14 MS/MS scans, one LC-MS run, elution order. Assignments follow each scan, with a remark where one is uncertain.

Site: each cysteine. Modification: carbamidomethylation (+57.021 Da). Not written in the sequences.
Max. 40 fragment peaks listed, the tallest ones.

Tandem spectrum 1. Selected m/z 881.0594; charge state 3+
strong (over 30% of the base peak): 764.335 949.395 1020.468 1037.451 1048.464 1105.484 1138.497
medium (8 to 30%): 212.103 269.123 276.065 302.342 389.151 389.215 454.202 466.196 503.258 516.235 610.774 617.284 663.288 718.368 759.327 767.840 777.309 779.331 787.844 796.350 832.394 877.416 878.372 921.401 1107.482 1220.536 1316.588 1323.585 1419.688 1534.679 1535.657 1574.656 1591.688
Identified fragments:
212.103: int PN
269.123: int GPN
389.215: y4
466.196: b9-H2O++
503.258: y5
516.235: b5
617.284: b6
663.288: y6
759.327: y14-NH3++
764.335: y7
767.840: y14++
777.309: b7
787.844: y15-NH3++
796.350: y15++
877.416: y8
878.372: b8
921.401: a9
949.395: b9
1020.468: a10
1037.451: y9
1048.464: b10
1105.484: b11
1138.497: y10
1316.588: b13
1323.585: y12
1534.679: y14
1574.656: y15-NH3
1591.688: y15
Top candidate: RAGCATCTAVGPNGQTCLTCNGGQK at M+2 (high)

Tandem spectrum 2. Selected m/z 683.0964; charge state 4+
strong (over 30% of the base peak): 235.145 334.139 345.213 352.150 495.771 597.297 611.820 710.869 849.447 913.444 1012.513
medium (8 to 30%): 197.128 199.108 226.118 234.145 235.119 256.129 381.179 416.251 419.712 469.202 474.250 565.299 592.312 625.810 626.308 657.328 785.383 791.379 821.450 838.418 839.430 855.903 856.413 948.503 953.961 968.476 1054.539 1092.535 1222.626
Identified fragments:
495.771: y8++
565.299: b11-NH3++
592.312: b6
657.328: y11-H2O++
791.379: y13++
821.450: b8
855.903: y14++
953.961: y16++
Top candidate: KGAFTSTKPVEYSPEDERIPYNAK at M+2 (low)

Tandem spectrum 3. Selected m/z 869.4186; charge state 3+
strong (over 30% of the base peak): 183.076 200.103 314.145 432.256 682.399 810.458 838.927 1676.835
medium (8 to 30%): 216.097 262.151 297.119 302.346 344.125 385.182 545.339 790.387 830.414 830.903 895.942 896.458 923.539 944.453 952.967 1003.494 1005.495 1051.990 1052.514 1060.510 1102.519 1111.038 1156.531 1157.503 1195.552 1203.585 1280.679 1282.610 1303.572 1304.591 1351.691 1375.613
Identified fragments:
183.076: b2-NH3
200.103: b2
216.097: int TN
262.151: y2
297.119: b3-NH3
314.145: b3
385.182: b4
432.256: y4
545.339: y5
682.399: y6
810.458: y7
830.414: y15-NH3++
838.927: y15++
895.942: y16++
923.539: y8
944.453: y17-NH3++
952.967: y17++
1003.494: y18++
1051.990: y19-NH3++
1060.510: y19++
1102.519: y20-NH3++
1111.038: y20++
1203.585: y22++
1280.679: y11
1351.691: y12
1676.835: y15
Top candidate: AQNATNTNNPNNANNELQHLGLSR at M+1 (high)
Protein's organism: Giardia duodenalis

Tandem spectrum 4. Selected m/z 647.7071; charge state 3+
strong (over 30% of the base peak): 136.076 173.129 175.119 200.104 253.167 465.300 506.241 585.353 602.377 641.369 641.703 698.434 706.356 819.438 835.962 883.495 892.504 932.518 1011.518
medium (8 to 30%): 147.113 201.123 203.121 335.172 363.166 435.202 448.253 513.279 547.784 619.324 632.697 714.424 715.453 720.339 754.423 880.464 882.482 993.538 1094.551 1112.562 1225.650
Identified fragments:
175.119: y1
253.167: b2-NH3
465.300: y8++
513.279: b4
547.784: b10-H2O++
585.353: y5-NH3
602.377: y5
641.369: precursor-H2O+++
641.703: precursor-NH3+++
698.434: y6-NH3
714.424: y13++
715.453: y6
754.423: b6
835.962: y15++
882.482: b8
883.495: b16++
1011.518: b9
1094.551: b10-H2O
1112.562: b10
1225.650: b11
Top candidate: LRNELQGAETLITGLRR at M+1 (high)
Protein's organism: Giardia duodenalis

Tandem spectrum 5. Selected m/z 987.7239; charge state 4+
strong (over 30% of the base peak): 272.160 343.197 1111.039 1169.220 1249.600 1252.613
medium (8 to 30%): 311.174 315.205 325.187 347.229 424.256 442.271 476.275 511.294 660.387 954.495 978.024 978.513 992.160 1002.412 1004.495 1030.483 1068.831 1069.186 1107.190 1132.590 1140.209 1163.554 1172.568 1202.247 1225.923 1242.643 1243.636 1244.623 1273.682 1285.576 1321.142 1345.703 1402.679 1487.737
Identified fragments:
272.160: b3
315.205: a4
325.187: b4-H2O
343.197: b4
347.229: y3
424.256: b5-H2O
442.271: b5
476.275: y4
511.294: b6-H2O
660.387: y6
992.160: y28+++
1004.495: y9
1030.483: b11
1068.831: y30+++
1107.190: y31+++
1111.039: y21++
1132.590: y10
1140.209: y32+++
1169.220: y33+++
1202.247: y34+++
1225.923: y35+++
1249.600: y36+++
1252.613: y24++
1321.142: y25++
1345.703: y12
1402.679: y26++
1487.737: y28++
Top candidate: TVAAVSVDDDGIYHPSVPAGYEESAANVKNDDLAELSK at M+1 (high)

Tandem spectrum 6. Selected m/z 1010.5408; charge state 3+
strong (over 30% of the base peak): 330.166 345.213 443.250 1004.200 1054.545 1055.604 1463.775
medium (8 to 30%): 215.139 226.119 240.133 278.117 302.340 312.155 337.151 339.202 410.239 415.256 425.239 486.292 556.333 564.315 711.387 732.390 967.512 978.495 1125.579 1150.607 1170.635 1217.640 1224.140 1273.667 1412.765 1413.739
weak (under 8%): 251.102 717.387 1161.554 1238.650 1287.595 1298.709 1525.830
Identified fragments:
240.133: int PAA
337.151: b3-H2O
345.213: y3
564.315: b5-H2O
711.387: b6-H2O
978.495: b18-H2O++
1004.200: precursor-H2O+++
1055.604: y11
1150.607: y23++
1170.635: y12
1224.140: y24++
1273.667: y25++
1287.595: b12-H2O
1298.709: y13
1412.765: y14
1525.830: y15
Top candidate: EPQKVFGFAADDVVLNKDPAASLASLPTK at M+1 (fairly high)

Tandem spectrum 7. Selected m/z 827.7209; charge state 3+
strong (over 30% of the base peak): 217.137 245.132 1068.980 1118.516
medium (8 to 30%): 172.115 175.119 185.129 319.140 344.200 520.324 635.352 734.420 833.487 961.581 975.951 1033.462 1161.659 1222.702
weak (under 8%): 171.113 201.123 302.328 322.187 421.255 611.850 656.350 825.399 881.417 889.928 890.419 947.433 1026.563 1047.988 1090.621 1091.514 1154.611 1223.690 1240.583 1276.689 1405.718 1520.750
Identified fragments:
171.113: int VA
175.119: y1
217.137: a2
245.132: b2
322.187: y2
344.200: b3
421.255: y3
520.324: y4
635.352: y5
734.420: y6
825.399: y14++
833.487: y7
881.417: y15-NH3++
889.928: y15++
947.433: y16++
961.581: y8
975.951: y17++
1033.462: y18++
1068.980: y19++
1090.621: y9
1118.516: y20++
1161.659: y10
1240.583: precursor++
1276.689: y11
1520.750: y13
Top candidate: MIVADGDEEDEDAEKVVDVVFR at M+1 (high)

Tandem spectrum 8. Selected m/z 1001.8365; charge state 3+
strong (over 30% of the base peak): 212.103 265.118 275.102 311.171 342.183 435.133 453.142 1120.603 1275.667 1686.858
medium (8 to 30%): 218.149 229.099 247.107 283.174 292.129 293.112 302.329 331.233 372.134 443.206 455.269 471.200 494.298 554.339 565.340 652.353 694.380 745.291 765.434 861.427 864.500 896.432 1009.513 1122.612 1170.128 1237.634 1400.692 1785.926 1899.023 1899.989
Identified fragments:
212.103: int PN
218.149: y2
229.099: int PM
265.118: a2
275.102: b2-H2O
283.174: y5++
293.112: b2
311.171: int PNV
331.233: y3
342.183: int PMI
372.134: int CPN
435.133: b3-H2O
453.142: b3
455.269: int PMIL
471.200: int CPNV
494.298: y4
554.339: int PMILV
565.340: y5
652.353: int PNVPMI
694.380: y6
745.291: b6-H2O
896.432: y8
1009.513: y9
1120.603: y20++
1122.612: y10
1170.128: y21++
1237.634: y11
1275.667: y23++
1400.692: y12
1686.858: y15
1785.926: y16
1899.023: y17
Top candidate: EYCPNVPMILVGTKYDLLSDEAYLAK at M+1 (high)
Protein's organism: Giardia duodenalis

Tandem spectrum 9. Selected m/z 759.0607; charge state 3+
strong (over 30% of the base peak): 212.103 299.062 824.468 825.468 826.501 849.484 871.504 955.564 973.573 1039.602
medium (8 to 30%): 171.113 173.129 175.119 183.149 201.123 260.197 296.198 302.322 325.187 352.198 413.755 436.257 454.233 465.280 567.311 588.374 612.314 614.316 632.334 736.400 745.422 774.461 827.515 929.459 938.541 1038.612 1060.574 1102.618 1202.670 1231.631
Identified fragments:
171.113: b2
260.197: y2
436.257: y7++
588.374: y5
612.314: int PWSQL
614.316: b6
774.461: y6
871.504: y7
929.459: b9
1231.631: y11
Top candidate: VANDTLLSDIGSSEPWSQLIK at M+2 (fairly high)
Protein's organism: Giardia duodenalis

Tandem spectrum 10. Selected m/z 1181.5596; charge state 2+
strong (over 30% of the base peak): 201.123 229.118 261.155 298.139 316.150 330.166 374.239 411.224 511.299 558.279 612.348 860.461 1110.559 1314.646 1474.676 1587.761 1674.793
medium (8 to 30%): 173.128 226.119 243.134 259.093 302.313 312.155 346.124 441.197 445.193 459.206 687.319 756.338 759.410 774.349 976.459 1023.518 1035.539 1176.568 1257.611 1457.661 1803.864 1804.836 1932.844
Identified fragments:
201.123: a2
229.118: b2
243.134: int LE
259.093: int EE
261.155: y2
298.139: b3-H2O
312.155: int SLE-H2O
316.150: b3
330.166: int SLE
346.124: int EES
374.239: y3
411.224: b4-H2O
459.206: int SLEE
511.299: y4
558.279: b5
612.348: y5
687.319: b6
756.338: b7-H2O
759.410: y6
774.349: b7
860.461: y7
1023.518: y8
1110.559: y9
1314.646: y11
1457.661: y12-NH3
1474.676: y12
1587.761: y13
1674.793: y14
Top candidate: DISLEESLCGFSYTFTHLNK at M+1 (high)

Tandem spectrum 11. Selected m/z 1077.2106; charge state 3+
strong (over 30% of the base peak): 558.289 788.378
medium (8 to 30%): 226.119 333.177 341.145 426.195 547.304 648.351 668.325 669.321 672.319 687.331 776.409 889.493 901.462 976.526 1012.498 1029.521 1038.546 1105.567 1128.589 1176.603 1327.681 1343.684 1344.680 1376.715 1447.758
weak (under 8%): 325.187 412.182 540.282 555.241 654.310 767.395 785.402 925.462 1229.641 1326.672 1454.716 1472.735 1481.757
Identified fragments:
426.195: b4-H2O
547.304: y5
648.351: y6
776.409: y7
889.493: y8
976.526: y9
1105.567: y10
1176.603: y11
1376.715: y13
1447.758: y14
Top candidate: EVSQMSEALVLHEQTVASLAESLQTGMALR at M+1 (fairly high)

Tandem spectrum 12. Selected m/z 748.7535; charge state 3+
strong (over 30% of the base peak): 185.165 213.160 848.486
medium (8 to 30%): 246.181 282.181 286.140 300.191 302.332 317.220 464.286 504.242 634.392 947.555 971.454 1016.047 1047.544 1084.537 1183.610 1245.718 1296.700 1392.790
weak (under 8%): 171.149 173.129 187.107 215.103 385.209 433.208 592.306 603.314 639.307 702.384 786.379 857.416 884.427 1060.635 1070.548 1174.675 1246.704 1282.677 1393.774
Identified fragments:
185.165: a2
187.107: int VS
213.160: b2
215.103: int VD
246.181: y2
282.181: y5++
286.140: int VDA
300.191: b3
317.220: y3
385.209: int VVDA
433.208: int DAVF
464.286: y4
592.306: b11++
634.392: y6
848.486: y8
947.555: y9
1016.047: y19++
1060.635: y10
1174.675: y11
1183.610: b11
1245.718: y12
1296.700: b12
1392.790: y13
Top candidate: IVSLTAEHFANIVVDAVFAVK at M+1 (high)

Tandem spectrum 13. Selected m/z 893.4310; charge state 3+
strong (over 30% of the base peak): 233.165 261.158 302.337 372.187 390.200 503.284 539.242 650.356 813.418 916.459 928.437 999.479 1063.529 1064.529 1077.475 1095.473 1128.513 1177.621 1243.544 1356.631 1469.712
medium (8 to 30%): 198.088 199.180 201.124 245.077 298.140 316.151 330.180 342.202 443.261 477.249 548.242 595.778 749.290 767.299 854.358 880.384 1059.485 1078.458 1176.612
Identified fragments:
245.077: int DE
261.158: y2
342.202: int IID
372.187: y3-H2O
390.200: y3
503.284: y4
650.356: y5
749.290: b7-H2O
767.299: b7
813.418: y6
880.384: b8
928.437: y7
999.479: y8
1077.475: b10-H2O
1078.458: b10-NH3
1095.473: b10
1128.513: y9
1243.544: y10
1356.631: y11
1469.712: y12
Top candidate: ATFDCTAINTIIIDEADYFIENK at M+1 (high)

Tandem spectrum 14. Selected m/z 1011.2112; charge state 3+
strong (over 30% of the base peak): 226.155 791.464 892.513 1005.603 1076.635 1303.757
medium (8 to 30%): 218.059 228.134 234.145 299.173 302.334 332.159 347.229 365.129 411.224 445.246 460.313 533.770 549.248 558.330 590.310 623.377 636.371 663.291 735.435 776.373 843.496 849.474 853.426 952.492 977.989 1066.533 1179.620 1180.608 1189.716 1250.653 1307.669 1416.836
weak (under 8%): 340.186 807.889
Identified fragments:
218.059: b2
226.155: int PK
228.134: int NI
234.145: y2
299.173: int NIA
332.159: int PAY
340.186: int PIE
347.229: y3
365.129: int GCF
411.224: int PIEA
445.246: int PAYL
460.313: y4
533.770: b10++
558.330: int PAYLL
590.310: b11++
623.377: y5
636.371: int PKPIEA
791.464: y7
807.889: b15++
853.426: b8
892.513: y8
952.492: b9
977.989: b18++
1005.603: y9
1066.533: b10
1076.635: y10
1179.620: b11
1189.716: y11
1250.653: b12
1303.757: y12
1307.669: b13
1416.836: y13
Top candidate: GCPKPIEAVNIAGCFINIALTPAYLLSK at M+1 (high)

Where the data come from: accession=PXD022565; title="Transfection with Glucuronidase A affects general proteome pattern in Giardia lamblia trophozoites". The sample was sourced from Giardia duodenalis assemblage B. The sample: strain: WBC6; material: trophozoites; genotype: wild type (untransfected); medium: modified TYI-S-33. Proteins were digested with trypsin. Note that the data were acquired on Q Exactive HF with HCD fragmentation.